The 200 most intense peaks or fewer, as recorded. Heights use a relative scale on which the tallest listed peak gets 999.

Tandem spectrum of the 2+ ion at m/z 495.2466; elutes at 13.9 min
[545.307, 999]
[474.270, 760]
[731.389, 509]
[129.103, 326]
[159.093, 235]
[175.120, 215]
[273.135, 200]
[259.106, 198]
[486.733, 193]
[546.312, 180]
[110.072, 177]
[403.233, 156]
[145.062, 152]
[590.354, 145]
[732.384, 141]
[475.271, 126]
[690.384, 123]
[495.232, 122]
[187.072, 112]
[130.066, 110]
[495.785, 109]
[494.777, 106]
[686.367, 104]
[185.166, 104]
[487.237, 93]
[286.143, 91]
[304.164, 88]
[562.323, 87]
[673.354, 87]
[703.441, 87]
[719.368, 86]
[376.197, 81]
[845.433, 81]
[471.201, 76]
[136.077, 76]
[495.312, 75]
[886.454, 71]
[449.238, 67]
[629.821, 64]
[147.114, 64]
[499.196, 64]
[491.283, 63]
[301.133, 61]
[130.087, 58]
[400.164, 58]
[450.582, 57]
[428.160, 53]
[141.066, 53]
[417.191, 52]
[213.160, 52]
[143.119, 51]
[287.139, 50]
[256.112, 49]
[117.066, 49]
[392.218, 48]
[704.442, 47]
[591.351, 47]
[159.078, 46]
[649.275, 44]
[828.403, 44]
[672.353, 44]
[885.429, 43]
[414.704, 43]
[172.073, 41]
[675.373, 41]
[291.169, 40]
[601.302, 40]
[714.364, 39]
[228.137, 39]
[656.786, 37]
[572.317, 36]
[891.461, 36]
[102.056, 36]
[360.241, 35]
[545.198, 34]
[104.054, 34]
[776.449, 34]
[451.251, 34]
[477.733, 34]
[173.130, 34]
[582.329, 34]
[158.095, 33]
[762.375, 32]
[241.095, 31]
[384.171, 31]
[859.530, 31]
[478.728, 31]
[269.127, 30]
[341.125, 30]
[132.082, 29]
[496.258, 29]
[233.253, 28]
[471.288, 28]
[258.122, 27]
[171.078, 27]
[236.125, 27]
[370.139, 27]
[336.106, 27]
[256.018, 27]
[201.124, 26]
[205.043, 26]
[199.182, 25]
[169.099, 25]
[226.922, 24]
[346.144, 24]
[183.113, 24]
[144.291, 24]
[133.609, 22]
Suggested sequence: SGNWAAVER (0.99)
Mods: none; Formula: C42H64N14O14; Theoretical neutral mass: 988.4726 Da; Mass error: +6.1 ppm; Protein: Deoxyribose-phosphate aldolase (deoC, A0A8S0Y0U5); Residues: 99-107; Organism: Acididesulfobacillus acetoxydans; Neutral mass: 988.479 Da
What each peak is: 102.056: imm E, 117.066: a2, 145.062: b2, 158.095: y1-NH3, 159.093: imm W, 172.073: GN internal, 175.120: y1, 241.095: b3-H2O, 259.106: b3, 273.135: NW-CO internal, 287.139: y2-NH3, 301.133: NW internal, 304.164: y2, 403.233: y3, 414.704: y7-NH3++, 428.160: b4-NH3, 474.270: y4, 475.271: y4 iso1, 486.733: parent-NH3++, 487.237: parent-NH3++ iso1, 499.196: b5-NH3, 545.307: y5, 546.312: y5 iso1, 714.364: y6-NH3, 731.389: y6, 828.403: y7-NH3, 845.433: y7, 885.429: y8-NH3

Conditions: The biological source of the sample is Acididesulfobacillus acetoxydans. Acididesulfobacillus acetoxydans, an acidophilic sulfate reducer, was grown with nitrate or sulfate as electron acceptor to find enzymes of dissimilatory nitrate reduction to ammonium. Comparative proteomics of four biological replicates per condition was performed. The protease here was trypsin. Setup: Orbitrap Exploris 480, HCD.